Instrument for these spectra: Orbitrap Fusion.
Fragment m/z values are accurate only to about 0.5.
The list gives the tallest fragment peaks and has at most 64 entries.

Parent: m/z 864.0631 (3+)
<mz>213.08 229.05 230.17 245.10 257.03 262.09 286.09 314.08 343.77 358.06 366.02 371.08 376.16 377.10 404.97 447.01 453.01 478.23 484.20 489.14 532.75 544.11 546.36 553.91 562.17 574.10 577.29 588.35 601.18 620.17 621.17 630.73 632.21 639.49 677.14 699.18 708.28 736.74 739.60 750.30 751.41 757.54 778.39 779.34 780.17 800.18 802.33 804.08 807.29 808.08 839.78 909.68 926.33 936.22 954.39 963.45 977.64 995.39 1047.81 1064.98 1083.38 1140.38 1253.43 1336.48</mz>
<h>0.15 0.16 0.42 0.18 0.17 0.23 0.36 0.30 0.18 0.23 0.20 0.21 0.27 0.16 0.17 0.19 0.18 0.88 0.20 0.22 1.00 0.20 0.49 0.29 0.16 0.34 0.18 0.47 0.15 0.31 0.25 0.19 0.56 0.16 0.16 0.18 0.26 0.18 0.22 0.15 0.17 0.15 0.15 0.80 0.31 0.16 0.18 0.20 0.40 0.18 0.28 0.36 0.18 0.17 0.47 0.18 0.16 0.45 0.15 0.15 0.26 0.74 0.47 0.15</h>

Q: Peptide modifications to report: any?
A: Yes, specifically a TMT 6/10/11-plex tag on the N-terminus, phosphorylation on S7 and oxidation on M9.

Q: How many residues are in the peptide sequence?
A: 20 residues in total.

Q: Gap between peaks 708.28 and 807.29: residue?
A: Difference 99.01, in line with valine (V) (residue mass 99.07).

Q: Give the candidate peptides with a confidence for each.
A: [TMT6plex]-TFPGFFS[Phospho]PM[Oxidation]LGEFVSETESR - 99%

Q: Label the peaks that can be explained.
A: 262.09 [y2], 621.17 [y5], 708.28 [y6], 807.29 [y7], 954.39 [y8], 1083.38 [y9], 1140.38 [y10], 1253.43 [y11], 478.23 [b2], 632.21 [b4], 779.34 [b5], 926.33 [b6], 1047.81 [y18-H2O(2+)], 995.39 [b7-H3PO4], 780.17 [b5 isotope]

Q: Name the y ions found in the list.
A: y2, y5, y6, y7, y8, y9, y10 and y11.

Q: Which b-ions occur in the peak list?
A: b2, b4, b5 and b6.

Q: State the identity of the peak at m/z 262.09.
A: That peak, m/z 262.09, is y2: the last 2 residues (SR), charge 1+.